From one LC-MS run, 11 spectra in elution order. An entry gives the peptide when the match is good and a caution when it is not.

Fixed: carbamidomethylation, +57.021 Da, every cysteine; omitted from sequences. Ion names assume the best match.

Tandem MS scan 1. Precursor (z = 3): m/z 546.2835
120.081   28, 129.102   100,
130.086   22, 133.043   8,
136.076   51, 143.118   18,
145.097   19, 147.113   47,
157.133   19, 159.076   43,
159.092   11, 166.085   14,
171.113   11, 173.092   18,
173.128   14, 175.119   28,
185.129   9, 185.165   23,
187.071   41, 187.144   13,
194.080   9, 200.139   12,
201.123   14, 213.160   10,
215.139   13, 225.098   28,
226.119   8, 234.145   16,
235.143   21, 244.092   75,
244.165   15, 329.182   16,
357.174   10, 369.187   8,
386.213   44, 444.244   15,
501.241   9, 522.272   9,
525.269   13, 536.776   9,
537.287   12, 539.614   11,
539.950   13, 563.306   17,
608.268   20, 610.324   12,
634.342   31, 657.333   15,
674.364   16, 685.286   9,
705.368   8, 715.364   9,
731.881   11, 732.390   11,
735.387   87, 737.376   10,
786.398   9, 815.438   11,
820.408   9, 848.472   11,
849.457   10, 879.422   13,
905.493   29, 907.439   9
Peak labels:
129.102 → y1-H2O
130.086 → y1-NH3
145.097 → a2
147.113 → y1
173.092 → b2
525.269 → y9^2+
539.614 → precursor-H2O^3+
539.950 → precursor-NH3^3+
608.268 → y5
610.324 → y11^2+
674.364 → y12^2+
715.364 → b7
731.881 → y13^2+
786.398 → b8
849.457 → y7
Rank 1: ATDKAVEALKDMSQK with an M+2 precursor, strong

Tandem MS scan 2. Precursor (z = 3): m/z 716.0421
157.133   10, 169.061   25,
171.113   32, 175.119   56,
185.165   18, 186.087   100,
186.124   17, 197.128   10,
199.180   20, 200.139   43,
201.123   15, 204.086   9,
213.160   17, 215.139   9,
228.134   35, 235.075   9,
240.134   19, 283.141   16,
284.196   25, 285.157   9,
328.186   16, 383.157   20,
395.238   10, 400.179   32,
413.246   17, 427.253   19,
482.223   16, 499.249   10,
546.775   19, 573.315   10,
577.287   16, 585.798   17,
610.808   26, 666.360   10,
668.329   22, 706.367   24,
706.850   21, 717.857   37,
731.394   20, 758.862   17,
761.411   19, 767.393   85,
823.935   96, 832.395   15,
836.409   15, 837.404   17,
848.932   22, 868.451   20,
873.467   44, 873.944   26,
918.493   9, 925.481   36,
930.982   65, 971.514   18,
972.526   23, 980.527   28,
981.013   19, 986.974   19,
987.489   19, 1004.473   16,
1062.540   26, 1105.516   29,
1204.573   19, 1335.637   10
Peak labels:
169.061 → b2-NH3
175.119 → y1
185.165 → VI-CO internal
186.087 → b2
200.139 → NI-CO internal
213.160 → VI internal
228.134 → NI internal
285.157 → b3
328.186 → DVI internal
383.157 → b4-NH3
400.179 → b4
427.253 → VDVI internal
482.223 → b5-NH3
499.249 → b5
610.808 → b12^2+
668.329 → y12^2+
717.857 → y13^2+
731.394 → y6
767.393 → y14^2+
823.935 → y15^2+
868.451 → y7
873.467 → y16^2+
925.481 → b9
930.982 → y17^2+
971.514 → y18-H2O^2+
980.527 → y18^2+
1062.540 → y9
1335.637 → y12
Rank 1: ANVDVIVVDSAHGHSENILR with an M+1 precursor, very strong

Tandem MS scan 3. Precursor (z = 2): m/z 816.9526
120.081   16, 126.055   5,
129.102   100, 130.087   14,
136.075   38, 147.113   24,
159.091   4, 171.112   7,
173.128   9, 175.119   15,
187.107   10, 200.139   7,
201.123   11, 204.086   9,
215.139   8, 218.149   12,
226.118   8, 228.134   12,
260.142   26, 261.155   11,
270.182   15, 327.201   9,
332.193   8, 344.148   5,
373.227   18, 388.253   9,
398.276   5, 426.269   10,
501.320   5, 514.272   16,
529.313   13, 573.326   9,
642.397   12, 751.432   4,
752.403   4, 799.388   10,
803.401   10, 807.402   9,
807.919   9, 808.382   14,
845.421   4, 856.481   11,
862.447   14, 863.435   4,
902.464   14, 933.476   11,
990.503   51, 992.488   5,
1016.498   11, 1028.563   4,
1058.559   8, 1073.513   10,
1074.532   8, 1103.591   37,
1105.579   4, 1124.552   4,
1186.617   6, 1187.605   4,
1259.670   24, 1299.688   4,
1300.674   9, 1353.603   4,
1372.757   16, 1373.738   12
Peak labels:
129.102 → y1-H2O
130.087 → y1-NH3
147.113 → y1
200.139 → y2-H2O
201.123 → y2-NH3
218.149 → y2
260.142 → b2
270.182 → VGI internal
388.253 → y4
398.276 → KVGI internal
501.320 → a5
529.313 → b5
573.326 → y6
642.397 → b6
845.421 → y9-NH3
862.447 → y9
933.476 → y10
990.503 → y11
1103.591 → y12
1372.757 → y15
Rank 1: MKVGIIGAGTMGQGIAK with an M+1 precursor, very strong

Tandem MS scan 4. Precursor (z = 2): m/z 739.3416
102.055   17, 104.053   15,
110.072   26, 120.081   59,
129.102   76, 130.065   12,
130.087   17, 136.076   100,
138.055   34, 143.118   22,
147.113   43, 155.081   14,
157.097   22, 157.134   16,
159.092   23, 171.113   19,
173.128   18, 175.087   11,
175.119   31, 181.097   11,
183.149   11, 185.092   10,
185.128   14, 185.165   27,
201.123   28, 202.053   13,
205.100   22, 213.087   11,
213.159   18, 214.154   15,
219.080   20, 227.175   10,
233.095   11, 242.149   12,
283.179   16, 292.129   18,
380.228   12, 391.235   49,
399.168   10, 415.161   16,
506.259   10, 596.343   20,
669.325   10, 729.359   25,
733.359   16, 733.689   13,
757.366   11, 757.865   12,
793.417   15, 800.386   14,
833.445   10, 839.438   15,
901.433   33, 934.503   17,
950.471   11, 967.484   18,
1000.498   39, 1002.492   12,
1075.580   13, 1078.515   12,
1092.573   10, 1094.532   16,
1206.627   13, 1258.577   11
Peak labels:
102.055 → imm E
104.053 → imm M
129.102 → y1-H2O
130.087 → y1-NH3
136.076 → imm Y
147.113 → y1
219.080 → b2
506.259 → y4
669.325 → y5
839.438 → y7
950.471 → y8-NH3
967.484 → y8
1078.515 → y9-H2O
Rank 1: MSYQ[+0.9840]QVAYEVMK, weak; alternatively MSYQQVAYEVMK with an M+1 precursor, very weak

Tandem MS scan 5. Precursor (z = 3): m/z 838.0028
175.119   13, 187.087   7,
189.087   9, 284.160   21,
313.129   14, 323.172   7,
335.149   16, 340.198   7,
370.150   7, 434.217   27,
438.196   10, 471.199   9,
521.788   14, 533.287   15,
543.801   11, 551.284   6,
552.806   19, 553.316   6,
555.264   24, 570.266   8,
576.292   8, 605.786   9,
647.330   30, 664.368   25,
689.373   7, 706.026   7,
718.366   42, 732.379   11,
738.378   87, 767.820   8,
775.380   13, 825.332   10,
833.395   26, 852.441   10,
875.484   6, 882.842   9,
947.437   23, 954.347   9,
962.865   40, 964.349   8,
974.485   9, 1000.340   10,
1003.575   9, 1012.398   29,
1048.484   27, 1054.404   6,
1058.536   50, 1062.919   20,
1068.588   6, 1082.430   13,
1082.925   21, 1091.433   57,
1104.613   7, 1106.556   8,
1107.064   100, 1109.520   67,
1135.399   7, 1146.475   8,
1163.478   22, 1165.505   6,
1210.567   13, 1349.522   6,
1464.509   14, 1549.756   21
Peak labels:
175.119 → y1
313.129 → b3-H2O
335.149 → y2
370.150 → b4-H2O
434.217 → y3
471.199 → b5-H2O
533.287 → y4
570.266 → b6-H2O
647.330 → y5
718.366 → y6
767.820 → y12^2+
825.332 → y13^2+
833.395 → y7
882.842 → y14^2+
947.437 → y8
954.347 → y15-NH3^2+
962.865 → y15^2+
1012.398 → y16^2+
1048.484 → y9
1054.404 → y17-NH3^2+
1062.919 → y17^2+
1082.430 → y18-H2O^2+
1082.925 → y18-NH3^2+
1091.433 → y18^2+
1464.509 → b12
Rank 1: GSWGTVCDDYWDTNDANVVCR, carrying a sodium ion in place of a proton (+21.982 Da) at an undetermined site, strong

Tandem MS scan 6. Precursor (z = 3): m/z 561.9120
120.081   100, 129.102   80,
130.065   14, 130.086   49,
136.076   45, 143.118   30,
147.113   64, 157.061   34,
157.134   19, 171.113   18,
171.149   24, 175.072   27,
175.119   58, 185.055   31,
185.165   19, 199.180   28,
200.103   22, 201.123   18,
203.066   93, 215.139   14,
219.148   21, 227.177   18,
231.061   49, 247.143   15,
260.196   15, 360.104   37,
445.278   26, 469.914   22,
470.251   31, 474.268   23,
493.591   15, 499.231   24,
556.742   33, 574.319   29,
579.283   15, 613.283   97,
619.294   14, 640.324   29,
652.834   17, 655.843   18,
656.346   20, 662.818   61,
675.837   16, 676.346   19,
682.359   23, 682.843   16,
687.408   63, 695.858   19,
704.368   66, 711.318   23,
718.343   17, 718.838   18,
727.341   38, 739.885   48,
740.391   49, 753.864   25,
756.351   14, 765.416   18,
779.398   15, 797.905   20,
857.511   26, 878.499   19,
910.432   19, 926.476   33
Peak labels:
175.119 → y1
203.066 → a2
231.061 → b2
360.104 → b3
474.268 → y4
556.742 → y9^2+
613.283 → y10^2+
662.818 → y11^2+
727.341 → y12^2+
Rank 1: DDEVIDNMQQALDR with a sodium ion in place of a proton (+21.982 Da); the site is not settled, weak

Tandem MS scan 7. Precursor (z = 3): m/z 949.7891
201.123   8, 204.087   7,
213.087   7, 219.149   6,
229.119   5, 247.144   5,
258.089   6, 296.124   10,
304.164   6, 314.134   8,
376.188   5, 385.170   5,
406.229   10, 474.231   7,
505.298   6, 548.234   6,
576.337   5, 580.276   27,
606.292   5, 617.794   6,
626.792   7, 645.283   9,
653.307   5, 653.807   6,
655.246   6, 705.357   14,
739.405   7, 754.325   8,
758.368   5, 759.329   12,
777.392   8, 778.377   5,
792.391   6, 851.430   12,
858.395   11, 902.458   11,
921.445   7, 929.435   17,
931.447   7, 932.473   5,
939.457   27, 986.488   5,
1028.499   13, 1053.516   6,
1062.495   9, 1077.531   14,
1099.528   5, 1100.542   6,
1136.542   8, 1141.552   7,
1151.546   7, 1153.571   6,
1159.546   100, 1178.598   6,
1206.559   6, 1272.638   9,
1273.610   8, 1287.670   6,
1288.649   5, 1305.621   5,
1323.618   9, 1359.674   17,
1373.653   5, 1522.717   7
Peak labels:
201.123 → SL internal
213.087 → PD internal
258.089 → PC internal
296.124 → PDT-H2O internal
314.134 → PDT internal
385.170 → PDTA internal
406.229 → y4
505.298 → y5
548.234 → PDTAY internal
576.337 → y6
580.276 → y10^2+
606.292 → b6
617.794 → b12-H2O^2+
626.792 → b12^2+
653.307 → b13-H2O^2+
653.807 → b13-NH3^2+
705.357 → b7
739.405 → y7
754.325 → PCYYAV internal
792.391 → b8
902.458 → y8
921.445 → b9-H2O
939.457 → b9
1062.495 → y9
1141.552 → y10-H2O
1151.546 → b11
1159.546 → y10
1272.638 → y11
1305.621 → b13-H2O
1323.618 → b13
1359.674 → y12
1522.717 → y13
Rank 1: YGADKAVSFPDTAYSLPCYYAVTGTK with an M+2 precursor, very strong

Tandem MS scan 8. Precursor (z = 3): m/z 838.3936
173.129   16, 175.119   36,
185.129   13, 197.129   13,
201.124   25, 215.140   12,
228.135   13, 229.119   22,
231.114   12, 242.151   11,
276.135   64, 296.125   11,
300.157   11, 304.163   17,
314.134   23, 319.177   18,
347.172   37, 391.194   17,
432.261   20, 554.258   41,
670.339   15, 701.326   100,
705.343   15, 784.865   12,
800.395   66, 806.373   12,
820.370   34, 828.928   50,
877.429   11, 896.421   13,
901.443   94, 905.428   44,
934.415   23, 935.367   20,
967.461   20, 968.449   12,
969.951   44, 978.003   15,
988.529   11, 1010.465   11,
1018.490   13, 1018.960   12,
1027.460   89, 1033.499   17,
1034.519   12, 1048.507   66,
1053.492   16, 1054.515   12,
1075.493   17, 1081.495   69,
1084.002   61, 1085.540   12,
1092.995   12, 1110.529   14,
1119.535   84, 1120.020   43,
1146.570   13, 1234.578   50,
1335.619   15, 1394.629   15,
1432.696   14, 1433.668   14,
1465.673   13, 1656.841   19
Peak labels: none
Rank 1: no reliable match

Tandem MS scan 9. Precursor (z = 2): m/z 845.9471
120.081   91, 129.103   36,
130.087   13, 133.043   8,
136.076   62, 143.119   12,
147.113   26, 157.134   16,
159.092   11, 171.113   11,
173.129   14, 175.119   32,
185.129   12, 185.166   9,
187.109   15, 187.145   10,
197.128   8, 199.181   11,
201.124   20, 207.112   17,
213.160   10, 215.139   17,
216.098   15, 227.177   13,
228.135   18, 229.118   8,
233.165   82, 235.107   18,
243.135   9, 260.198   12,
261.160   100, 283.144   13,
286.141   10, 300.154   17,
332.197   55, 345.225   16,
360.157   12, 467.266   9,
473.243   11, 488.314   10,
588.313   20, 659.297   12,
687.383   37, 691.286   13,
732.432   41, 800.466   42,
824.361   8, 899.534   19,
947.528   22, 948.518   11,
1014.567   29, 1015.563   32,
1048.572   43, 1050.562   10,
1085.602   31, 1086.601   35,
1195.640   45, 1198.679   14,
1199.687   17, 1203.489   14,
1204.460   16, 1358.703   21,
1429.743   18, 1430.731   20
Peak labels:
120.081 → imm F
129.103 → y1-H2O
130.087 → y1-NH3
136.076 → imm Y
147.113 → y1
157.134 → LA-CO internal
185.129 → LA internal
199.181 → IL-CO internal
201.124 → DI-CO internal
207.112 → AY-CO internal
216.098 → TN internal
227.177 → IL internal
229.118 → DI internal
233.165 → a2
235.107 → AY internal
260.198 → y2
261.160 → b2
332.197 → b3
360.157 → PFD internal
473.243 → PFDI internal
488.314 → y4
732.432 → y6
947.528 → y8
1048.572 → y9
1195.640 → y10
1358.703 → y11
1429.743 → y12
Rank 1: FLAYFTTNPFDILK with an M+1 precursor, very strong

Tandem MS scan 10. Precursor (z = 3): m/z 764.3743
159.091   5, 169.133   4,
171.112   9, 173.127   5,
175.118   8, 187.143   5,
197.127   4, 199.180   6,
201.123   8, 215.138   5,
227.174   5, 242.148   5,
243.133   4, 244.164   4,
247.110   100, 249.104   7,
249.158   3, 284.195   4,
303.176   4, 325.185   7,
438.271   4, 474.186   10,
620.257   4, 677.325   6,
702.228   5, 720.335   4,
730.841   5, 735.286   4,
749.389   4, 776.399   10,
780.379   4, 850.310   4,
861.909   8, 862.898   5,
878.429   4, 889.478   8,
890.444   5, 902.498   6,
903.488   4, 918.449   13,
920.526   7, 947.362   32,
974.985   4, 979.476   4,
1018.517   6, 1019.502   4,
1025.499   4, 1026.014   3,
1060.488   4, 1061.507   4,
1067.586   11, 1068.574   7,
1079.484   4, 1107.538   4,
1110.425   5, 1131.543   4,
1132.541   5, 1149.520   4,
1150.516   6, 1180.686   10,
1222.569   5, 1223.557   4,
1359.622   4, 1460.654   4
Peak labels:
175.118 → y1
201.123 → a2
303.176 → y3
474.186 → y9^2+
620.257 → y6
735.286 → y7
850.310 → y8
902.498 → b8-H2O
903.488 → b8-NH3
920.526 → b8
947.362 → y9
1067.586 → b9
1110.425 → y10
Rank 1: DLLHNLTLFLYPDDSDDAGR with an M+1 precursor, strong

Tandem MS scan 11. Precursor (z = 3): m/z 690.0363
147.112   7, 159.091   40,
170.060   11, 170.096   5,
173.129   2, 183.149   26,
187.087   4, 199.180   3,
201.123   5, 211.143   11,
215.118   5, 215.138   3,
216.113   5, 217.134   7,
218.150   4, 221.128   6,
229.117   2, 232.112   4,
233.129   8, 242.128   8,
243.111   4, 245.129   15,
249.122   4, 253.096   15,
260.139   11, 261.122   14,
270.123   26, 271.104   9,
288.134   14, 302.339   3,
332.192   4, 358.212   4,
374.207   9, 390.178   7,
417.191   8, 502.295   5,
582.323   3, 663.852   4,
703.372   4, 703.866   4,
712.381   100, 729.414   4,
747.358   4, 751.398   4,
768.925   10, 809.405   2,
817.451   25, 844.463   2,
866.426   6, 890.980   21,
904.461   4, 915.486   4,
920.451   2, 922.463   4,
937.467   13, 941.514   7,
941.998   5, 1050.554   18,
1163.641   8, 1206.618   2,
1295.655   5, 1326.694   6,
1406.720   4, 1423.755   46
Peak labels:
147.112 → y1
159.091 → imm W
183.149 → PI-CO internal
201.123 → y2-NH3
211.143 → PI internal
217.134 → FP-CO internal
218.150 → y2
221.128 → TF-CO internal
233.129 → PY-CO internal
245.129 → FP internal
249.122 → TF internal
260.139 → a2
261.122 → PY internal
270.123 → b2-H2O
288.134 → b2
332.192 → y3
358.212 → FPI internal
374.207 → IPY internal
417.191 → b3-H2O
502.295 → y5
582.323 → y11^2+
663.852 → y12^2+
703.372 → y13-H2O^2+
703.866 → y13-NH3^2+
712.381 → y13^2+
729.414 → y7
768.925 → y14^2+
817.451 → y15^2+
866.426 → y8
890.980 → y16^2+
920.451 → y9-NH3
937.467 → y9
941.514 → y17^2+
1050.554 → y10
1163.641 → y11
1326.694 → y12
1406.720 → y13-NH3
1423.755 → y13
Rank 1: WTFPIPYILADNLGLNAK plus a sodium ion in place of a proton (+21.982 Da), site not determined, strong

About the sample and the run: Digestion protease: trypsin.